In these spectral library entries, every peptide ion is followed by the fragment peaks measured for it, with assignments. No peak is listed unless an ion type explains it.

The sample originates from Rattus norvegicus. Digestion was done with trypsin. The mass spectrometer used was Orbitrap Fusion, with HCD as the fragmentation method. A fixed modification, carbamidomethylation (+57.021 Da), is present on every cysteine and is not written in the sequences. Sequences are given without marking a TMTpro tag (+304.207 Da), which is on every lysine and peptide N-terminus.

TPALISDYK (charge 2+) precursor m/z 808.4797
169.097	12	internal PA
282.181	19	internal PAL
305.214	40	intact tag
378.267	24	a1
395.265	7	internal PALI
406.262	100	b1
451.320	44	y1
546.357	6	a3
574.352	23	b3
597.324	6	internal PALISD
614.383	44	y2
659.441	9	a4
687.436	33	b4
729.410	11	y3
800.520	13	b5
816.442	32	y4
929.526	15	y5
1002.578	14	b7
1042.610	7	y6
1210.699	28	y8
Estimated probability: 0.99

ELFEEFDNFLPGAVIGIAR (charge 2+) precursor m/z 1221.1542
120.081	18	imm. F
155.081	23	internal PG
175.119	37	y1
226.119	16	internal PGA
305.214	37	intact tag
325.187	27	internal PGAV
406.262	50	a1
416.262	17	y4
434.257	100	b1
495.293	12	internal PGAVIG
519.346	13	a2
529.346	15	y5
547.341	46	b2
666.414	15	a3
694.409	39	b3
823.452	22	b4
824.454	23	b4 isotope
853.524	64	y9
854.528	70	y9 isotope
952.493	21	b5
1227.715	26	y12
Estimated probability: 0.99

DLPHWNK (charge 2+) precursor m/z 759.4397
305.215	63	intact tag
420.241	100	b1
451.320	94	y1
505.331	19	a2
533.325	48	b2
565.363	40	y2
751.442	36	y3
767.436	29	b4
888.502	15	y4
985.553	34	y5
1067.559	18	b6
Estimated probability: 0.99